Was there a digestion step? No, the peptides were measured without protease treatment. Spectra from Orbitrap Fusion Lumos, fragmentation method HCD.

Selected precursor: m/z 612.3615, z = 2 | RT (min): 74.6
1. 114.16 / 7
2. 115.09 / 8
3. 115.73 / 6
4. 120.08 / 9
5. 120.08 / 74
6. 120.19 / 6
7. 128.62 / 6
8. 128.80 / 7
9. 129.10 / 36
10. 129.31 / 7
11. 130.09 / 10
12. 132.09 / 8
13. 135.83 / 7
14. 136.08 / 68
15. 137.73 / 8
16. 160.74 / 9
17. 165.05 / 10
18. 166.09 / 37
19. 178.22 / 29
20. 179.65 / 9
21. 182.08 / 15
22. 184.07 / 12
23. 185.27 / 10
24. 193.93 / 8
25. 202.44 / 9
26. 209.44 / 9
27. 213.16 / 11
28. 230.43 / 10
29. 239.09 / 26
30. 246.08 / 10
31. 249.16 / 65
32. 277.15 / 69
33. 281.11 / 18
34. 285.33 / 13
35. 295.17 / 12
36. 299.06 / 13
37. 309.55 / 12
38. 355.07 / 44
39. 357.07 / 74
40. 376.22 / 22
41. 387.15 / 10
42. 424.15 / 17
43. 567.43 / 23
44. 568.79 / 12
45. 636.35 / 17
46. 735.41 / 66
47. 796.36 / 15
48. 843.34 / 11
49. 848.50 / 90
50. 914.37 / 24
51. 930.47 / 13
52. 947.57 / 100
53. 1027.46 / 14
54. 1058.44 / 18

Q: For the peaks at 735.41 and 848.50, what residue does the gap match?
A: The spacing of 113.09 matches leucine or isoleucine (L/I), whose residue mass is 113.08.

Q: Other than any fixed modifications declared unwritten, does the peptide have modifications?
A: No, there is none to report.

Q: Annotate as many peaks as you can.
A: 166.09 = y1+; 636.35 = y5+; 735.41 = y6+; 848.50 = y7+; 947.57 = y8+; 277.15 = b2+; 376.22 = b3+; 249.16 = a2+; 213.16 = VI internal; 120.08 = immonium F; 136.08 = immonium Y

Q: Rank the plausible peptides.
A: IYVIVTRNVF
Conf.: 0.99
Runners-up: n/a

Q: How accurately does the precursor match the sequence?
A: The theoretical value, m/z 612.3610, yields a relative error of +0.9 ppm.